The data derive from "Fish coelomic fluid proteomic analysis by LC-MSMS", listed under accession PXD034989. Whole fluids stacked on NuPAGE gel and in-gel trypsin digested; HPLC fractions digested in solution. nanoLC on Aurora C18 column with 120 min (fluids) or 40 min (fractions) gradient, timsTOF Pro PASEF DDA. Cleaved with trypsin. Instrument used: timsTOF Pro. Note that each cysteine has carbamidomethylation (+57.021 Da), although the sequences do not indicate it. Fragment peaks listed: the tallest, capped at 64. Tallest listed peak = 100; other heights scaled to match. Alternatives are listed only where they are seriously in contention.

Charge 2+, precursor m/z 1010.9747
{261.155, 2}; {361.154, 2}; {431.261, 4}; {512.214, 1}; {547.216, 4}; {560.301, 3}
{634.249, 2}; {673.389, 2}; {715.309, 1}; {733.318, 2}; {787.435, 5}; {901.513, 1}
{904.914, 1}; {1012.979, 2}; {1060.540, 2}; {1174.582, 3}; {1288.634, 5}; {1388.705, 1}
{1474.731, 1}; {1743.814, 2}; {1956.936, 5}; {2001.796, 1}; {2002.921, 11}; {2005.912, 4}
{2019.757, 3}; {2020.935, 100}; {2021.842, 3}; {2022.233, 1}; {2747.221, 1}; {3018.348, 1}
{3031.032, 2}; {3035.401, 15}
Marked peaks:
y2+: 261.155
y4+: 431.261
y5+: 560.301
y6+: 673.389
y7+: 787.435
y9+: 1060.540
y10+: 1174.582
y11+: 1288.634
y13+: 1474.731
b4+: 361.154
b6+: 547.216
b7+: 634.249
b8+: 733.318
b8-H2O+: 715.309
prec+: 2020.935
Best candidate: GGVM[Oxidation]GESVNNCLNLEGINK
Estimated confidence: 99%
Other possibilities: nothing close
Mods: oxidation on M4
Formula: C81H137N25O31S2
Calculated mass: 2019.9354 Da
Mass error: -0.3 ppm
Bond coverage: 11 of 18
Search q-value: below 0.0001
Observed mass: 2019.935 Da
Stretches of unproven order: G1-M4, G5-E6, C11-L12, G16-I17, N18-K19